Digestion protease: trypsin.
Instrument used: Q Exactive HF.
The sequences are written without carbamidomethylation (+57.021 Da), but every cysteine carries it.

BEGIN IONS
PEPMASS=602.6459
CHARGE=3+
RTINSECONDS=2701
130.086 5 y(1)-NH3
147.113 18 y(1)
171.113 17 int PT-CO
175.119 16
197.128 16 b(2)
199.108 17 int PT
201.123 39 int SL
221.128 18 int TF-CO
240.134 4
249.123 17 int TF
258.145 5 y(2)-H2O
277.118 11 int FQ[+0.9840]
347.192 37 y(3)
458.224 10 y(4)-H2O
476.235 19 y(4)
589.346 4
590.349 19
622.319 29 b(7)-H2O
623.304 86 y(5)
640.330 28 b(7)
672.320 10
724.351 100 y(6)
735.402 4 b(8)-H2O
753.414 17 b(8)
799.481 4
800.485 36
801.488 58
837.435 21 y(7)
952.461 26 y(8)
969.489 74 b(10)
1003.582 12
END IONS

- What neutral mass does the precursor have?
  That works out to 1804.916 Da: (m/z − 1.00728) × 3.

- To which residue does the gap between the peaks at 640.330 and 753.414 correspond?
  Peak-to-peak difference 113.084; matches leucine or isoleucine (L/I), residue mass 113.084.

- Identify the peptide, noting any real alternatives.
  VPTPTGSLTDLTFQ[+0.9840]AEK (98%)

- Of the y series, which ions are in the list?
  y1, y3, y4, y5, y6, y7 and y8.

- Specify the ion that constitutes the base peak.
  The peak at m/z 724.351 belongs to y(6), i.e. the last 6 residues (TFQAEK), charge 1+.

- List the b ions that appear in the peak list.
  b2, b7, b8 and b10.